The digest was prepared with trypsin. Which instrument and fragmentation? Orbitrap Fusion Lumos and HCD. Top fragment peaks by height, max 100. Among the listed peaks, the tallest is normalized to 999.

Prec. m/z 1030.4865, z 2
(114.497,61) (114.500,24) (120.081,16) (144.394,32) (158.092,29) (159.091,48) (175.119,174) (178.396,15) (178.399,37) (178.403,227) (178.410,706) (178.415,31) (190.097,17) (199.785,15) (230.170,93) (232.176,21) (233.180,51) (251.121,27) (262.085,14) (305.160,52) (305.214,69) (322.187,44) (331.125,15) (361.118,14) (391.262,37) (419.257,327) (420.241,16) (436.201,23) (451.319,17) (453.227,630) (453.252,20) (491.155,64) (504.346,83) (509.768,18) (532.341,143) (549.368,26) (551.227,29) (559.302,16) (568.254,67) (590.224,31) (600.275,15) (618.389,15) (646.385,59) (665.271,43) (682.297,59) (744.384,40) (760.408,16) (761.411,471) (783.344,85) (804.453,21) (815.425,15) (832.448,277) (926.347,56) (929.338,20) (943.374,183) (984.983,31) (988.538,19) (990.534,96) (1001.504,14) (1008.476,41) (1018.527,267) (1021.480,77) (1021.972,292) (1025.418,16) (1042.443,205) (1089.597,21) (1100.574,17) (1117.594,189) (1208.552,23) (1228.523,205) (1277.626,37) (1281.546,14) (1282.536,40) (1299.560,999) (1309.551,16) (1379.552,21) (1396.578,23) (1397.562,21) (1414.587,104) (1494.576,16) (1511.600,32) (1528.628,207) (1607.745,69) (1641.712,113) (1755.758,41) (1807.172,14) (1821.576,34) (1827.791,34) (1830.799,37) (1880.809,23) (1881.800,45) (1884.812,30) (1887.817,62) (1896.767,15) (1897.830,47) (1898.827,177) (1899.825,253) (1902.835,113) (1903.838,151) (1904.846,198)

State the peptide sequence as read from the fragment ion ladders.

From precursor m/z 1030.4865 and charge 2+, the neutral mass comes to 2058.958 Da.

y ladder from the C-terminus, baseline water + proton = 19.018:
y1 175.119: +156.101 = R
y2 322.187: +147.068 = F
y3 453.227: +131.040 = M
y4 568.254: +115.027 = D
y5 682.297: +114.043 = N
y6 783.344: +101.047 = T
y7 943.374: +160.030 = C(+57.02)
y8 1042.443: +99.069 = V
y9 1228.523: +186.080 = W
y10 1299.560: +71.037 = A
y11 1414.587: +115.027 = D
y12 1528.628: +114.041 = N
y13 1641.712: +113.084 = L/I
Going from the last y ion to the whole peptide (MH+): 418.25 = N with the terminal +304.21

Reading from the N-terminal end, the b series starts at a proton (1.007):
b1 419.257: +418.250 = N with the terminal +304.21
b2 532.341: +113.084 = L/I
b3 646.385: +114.044 = N
b4 761.411: +115.026 = D
b5 832.448: +71.037 = A
b6 1018.527: +186.079 = W
b7 1117.594: +99.067 = V
b8 1277.626: +160.032 = C(+57.02)
b? 1607.745: +330.119 = unidentified residues
MH+ less water exceeds the last b ion by 434.21, corresponding to unidentified residues

This spectrum was matched to [TMTpro]-NINDAWVC[Carbamidomethyl]TNDMFR, which has a computed mass of 2058.958 Da. These steps cannot tell L from I.

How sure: almost certain
Assigned peaks: {"175.12": "y1", "322.19": "y2", "453.23": "y3", "568.25": "y4", "682.30": "y5", "783.34": "y6", "943.37": "y7", "1042.44": "y8", "1228.52": "y9", "1299.56": "y10", "1414.59": "y11", "1528.63": "y12", "1641.71": "y13", "419.26": "b1", "532.34": "b2", "646.39": "b3", "761.41": "b4", "832.45": "b5", "1018.53": "b6", "1117.59": "b7", "1277.63": "b8", "1607.75": "b11", "158.09": "y1-NH3", "305.16": "y2-NH3", "436.20": "y3-NH3", "551.23": "y4-NH3", "665.27": "y5-NH3", "926.35": "y7-NH3", "1025.42": "y8-NH3", "1281.55": "y10-H2O", "1282.54": "y10-NH3", "1396.58": "y11-H2O", "1397.56": "y11-NH3", "1511.60": "y12-NH3", "744.38": "b4-NH3", "815.43": "b5-NH3", "1001.50": "b6-NH3", "1100.57": "b7-NH3", "391.26": "a1", "504.35": "a2", "618.39": "a3", "804.45": "a5", "990.53": "a6", "1089.60": "a7", "1021.48": "prec-H2O++", "1021.97": "prec-NH3++", "262.09": "int(C[Carbamidomethyl]T)", "331.13": "int(TND)", "361.12": "int(NDM)", "491.16": "int(C[Carbamidomethyl]TND)", "120.08": "imm. F", "159.09": "imm. W", "305.21": "intact tag"}